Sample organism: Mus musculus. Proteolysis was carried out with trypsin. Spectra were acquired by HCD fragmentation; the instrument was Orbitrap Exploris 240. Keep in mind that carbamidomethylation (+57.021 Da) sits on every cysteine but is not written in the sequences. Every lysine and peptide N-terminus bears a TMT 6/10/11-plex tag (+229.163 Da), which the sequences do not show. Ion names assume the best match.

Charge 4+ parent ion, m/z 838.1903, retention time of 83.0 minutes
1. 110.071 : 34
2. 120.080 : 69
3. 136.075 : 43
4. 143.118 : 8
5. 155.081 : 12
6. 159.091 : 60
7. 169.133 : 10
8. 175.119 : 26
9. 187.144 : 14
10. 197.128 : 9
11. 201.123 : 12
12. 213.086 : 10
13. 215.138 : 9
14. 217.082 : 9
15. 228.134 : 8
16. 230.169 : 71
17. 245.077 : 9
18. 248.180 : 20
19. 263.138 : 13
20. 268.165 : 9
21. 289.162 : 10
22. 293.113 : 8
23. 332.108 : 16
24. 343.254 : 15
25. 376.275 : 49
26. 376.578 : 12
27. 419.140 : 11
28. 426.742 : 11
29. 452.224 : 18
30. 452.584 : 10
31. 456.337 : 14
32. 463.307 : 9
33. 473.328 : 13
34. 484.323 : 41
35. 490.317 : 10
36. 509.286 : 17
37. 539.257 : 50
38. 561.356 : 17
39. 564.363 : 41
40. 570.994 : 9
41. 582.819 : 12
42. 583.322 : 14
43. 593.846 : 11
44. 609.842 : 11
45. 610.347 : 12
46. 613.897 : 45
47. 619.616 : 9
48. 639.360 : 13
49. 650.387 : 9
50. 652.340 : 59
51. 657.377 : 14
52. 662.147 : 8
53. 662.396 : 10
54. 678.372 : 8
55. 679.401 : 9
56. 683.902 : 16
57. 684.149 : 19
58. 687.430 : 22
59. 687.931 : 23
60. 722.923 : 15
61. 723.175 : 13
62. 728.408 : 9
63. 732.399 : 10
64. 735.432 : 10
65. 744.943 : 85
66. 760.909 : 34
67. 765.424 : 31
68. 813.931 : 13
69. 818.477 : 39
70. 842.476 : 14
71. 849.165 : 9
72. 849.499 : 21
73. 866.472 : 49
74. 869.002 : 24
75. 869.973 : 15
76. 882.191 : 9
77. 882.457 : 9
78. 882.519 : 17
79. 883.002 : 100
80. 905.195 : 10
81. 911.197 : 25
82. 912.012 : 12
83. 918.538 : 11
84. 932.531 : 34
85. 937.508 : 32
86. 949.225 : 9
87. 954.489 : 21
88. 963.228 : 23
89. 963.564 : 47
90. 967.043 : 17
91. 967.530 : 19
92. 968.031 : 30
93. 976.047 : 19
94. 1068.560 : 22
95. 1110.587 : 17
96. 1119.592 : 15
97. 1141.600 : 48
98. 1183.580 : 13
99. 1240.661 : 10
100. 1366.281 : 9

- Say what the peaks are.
  y(1) = 175.119 | y(2) = 289.162 | y(3) = 452.224 | y(4) = 539.257 | y(5) = 652.340 | y(6) = 765.424 | y(7) = 866.472 | y(8) = 937.508 | y(10) = 1183.580 | b(1) = 343.254 | b(4) = 657.377 | b(6)^2 = 564.363 | b(7)^2 = 613.897 | b(8)^2 = 687.430 | b(9)^2 = 744.943 | b(10)^2 = 818.477 | b(11)^2 = 883.002 | b(12)^2 = 932.531 | b(13)^2 = 976.047 | b(16)^2 = 1141.600 | b(4)-18 = 639.360 | b(13)-18^2 = 967.043 | b(13)-17^2 = 967.530 | int TL-28 = 187.144 | int TL-18 = 197.128 | int LS = 201.123 | int TL = 215.138 | int SE = 217.082 | int NL = 228.134 | int ED = 245.077 | int SED = 332.108 | int SSED = 419.140 | F immonium = 120.080 | Y immonium = 136.075 | whole tag = 230.169 | b(8)^2 M+1 = 687.931 | b(13)-17^2 M+1 = 968.031

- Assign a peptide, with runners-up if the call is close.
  {"IAENLKVFDFEVSSEDMATLLSYNR": 0.99}

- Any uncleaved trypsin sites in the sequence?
  After K6; 1 in total.

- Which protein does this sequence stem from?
  Aldo-keto reductase family 1 member B1 (Akr1b1, P45376), residues 270 to 294.

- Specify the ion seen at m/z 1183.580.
  Identity of m/z 1183.580: y(10) - the last 10 residues (DMATLLSYNR), charge 1+.